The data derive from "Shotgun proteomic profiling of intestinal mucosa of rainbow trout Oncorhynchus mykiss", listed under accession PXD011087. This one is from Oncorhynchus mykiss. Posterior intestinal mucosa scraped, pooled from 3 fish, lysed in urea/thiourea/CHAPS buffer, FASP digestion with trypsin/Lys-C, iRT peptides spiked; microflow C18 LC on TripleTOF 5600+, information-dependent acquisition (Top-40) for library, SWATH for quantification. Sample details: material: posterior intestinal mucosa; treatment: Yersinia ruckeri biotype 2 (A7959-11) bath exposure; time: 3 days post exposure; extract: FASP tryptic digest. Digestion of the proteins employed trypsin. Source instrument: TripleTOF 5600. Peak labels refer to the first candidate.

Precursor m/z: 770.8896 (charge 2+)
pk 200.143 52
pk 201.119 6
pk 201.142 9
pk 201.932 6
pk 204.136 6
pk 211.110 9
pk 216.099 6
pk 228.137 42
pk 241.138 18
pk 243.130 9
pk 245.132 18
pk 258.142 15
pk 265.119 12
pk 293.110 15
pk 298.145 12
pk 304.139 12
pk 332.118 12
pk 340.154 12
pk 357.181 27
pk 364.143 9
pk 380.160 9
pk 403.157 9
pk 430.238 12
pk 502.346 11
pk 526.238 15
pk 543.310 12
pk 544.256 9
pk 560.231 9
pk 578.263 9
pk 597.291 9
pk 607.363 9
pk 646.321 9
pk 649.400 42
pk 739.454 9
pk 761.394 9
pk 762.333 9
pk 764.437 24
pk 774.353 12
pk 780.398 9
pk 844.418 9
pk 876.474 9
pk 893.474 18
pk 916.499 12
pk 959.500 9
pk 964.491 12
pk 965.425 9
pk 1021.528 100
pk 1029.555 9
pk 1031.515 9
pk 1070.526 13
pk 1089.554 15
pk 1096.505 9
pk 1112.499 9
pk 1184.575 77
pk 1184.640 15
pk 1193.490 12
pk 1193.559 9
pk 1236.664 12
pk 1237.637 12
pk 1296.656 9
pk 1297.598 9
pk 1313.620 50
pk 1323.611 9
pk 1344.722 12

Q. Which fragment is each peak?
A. {"200.143": "a2", "211.110": "b2-NH3", "228.137": "b2", "265.119": "EY-CO internal", "293.110": "EY internal", "340.154": "b3-NH3", "357.181": "b3", "560.231": "b5-NH3", "649.400": "y5", "764.437": "y6", "893.474": "y7", "964.491": "y8", "1021.528": "y9", "1184.575": "y10", "1313.620": "y11"}

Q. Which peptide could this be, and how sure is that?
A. NIEYGAEDFTILR - very high

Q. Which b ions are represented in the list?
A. b2 and b3.

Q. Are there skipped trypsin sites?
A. It has none.

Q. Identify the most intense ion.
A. m/z 1021.528 corresponds to y9, i.e. the last 9 residues (GAEDFTILR), charge 1+.